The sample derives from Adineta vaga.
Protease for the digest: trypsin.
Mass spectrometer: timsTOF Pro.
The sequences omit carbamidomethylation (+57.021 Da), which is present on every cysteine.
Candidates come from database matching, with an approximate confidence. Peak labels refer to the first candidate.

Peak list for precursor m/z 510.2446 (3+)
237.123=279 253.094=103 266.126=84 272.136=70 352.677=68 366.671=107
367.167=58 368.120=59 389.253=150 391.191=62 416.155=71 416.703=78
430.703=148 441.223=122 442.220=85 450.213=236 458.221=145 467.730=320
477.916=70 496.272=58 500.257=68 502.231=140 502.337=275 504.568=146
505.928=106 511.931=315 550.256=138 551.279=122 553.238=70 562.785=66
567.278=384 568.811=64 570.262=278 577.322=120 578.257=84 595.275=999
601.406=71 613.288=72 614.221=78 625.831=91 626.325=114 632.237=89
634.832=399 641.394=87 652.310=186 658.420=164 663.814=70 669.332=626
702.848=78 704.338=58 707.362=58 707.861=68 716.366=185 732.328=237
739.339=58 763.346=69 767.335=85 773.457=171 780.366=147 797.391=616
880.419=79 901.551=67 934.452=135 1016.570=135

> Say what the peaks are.
441.223 [y3], 570.262 [y4], 669.332 [y5], 797.391 [y6], 934.452 [y7], 467.730 [y7^2+], 272.136 [b2], 458.221 [b3], 595.275 [b4], 732.328 [b5], 366.671 [b5^2+], 430.703 [b6^2+], 613.288 [b9^2+], 553.238 [y4-NH3], 652.310 [y5-NH3], 780.366 [y6-NH3], 578.257 [b4-NH3], 567.278 [a4], 704.338 [a5], 504.568 [parent-NH3^3+], 266.126 [internal HQ]

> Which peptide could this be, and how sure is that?
RDWHHQVEHER
Chance of being right: 0.99

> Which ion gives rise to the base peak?
You are looking at b4 at m/z 595.275, which corresponds to the first 4 residues (RDWH), charge 1+.

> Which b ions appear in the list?
b2, b3, b4, b5, b6 and b9.

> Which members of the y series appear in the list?
y3, y4, y5, y6 and y7.

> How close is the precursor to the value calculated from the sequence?
Computed m/z 510.2433, giving +2.6 ppm error.